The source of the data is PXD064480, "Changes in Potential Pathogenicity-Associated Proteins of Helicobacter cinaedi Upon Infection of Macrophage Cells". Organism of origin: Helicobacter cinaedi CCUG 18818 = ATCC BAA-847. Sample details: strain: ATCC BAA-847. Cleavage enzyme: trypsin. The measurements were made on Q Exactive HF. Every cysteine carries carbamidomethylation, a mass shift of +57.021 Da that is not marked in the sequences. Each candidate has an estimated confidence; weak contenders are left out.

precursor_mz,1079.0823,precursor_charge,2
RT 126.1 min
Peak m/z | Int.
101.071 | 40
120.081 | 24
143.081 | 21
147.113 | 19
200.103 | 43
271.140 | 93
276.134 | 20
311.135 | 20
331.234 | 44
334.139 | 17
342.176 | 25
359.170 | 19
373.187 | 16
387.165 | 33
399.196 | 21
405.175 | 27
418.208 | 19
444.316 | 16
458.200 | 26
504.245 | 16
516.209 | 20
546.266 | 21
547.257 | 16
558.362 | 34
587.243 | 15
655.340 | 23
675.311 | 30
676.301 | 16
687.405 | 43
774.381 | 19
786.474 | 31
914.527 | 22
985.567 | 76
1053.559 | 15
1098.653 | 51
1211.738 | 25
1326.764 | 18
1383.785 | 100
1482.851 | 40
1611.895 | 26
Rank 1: AAQAGFEVGDIIAQVENIAIK [very high]
Mods: none
Formula: C96H157N25O31
Calculated mass: 2156.1477 Da
Precursor mass error: +1.1 ppm
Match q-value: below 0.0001
Taxon: Helicobacter cinaedi
Neutral mass: 2156.150 Da
Residues whose order the peaks leave open: A19-I20
Annotated peaks:
1383.785,y13
271.140,b3
985.567,y9
1098.653,y10
331.234,y3
200.103,int AQ
687.405,y6
1482.851,y14
101.071,Imm-Q
558.362,y5
786.474,y7
675.311,b7
405.175,int AGFE
1611.895,y15
1211.738,y11
342.176,b4
120.081,Imm-F
914.527,y8
399.196,b5
143.081,b2
546.266,b6
276.134,int AGF
147.113,y1
774.381,b8
1326.764,y12
334.139,int GFE
444.316,y4